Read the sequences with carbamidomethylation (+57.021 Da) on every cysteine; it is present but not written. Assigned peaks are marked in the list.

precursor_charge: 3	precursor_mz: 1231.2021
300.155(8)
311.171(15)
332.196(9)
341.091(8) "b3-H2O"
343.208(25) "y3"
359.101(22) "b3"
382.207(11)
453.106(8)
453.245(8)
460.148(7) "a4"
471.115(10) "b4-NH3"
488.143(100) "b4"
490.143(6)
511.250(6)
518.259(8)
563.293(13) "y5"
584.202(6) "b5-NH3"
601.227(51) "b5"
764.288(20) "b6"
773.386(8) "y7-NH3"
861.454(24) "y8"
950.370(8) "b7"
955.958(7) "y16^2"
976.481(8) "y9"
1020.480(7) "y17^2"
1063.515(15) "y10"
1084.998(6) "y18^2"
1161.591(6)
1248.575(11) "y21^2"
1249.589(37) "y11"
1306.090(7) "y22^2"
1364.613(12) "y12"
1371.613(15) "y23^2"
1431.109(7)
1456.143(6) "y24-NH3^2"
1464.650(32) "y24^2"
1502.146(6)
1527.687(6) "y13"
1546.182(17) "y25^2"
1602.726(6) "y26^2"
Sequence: CTN(-17.03)ELYWMDQQAEERLNYDWSDANLGYPAR, 0.75
Precursor neutral mass: 3690.584 Da

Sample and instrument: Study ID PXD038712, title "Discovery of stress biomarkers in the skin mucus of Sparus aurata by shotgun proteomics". Sample origin: Sparus aurata. The sample: material: skin mucus; treatment: hypoxia. The proteins underwent trypsin digestion. Data acquired on Q Exactive.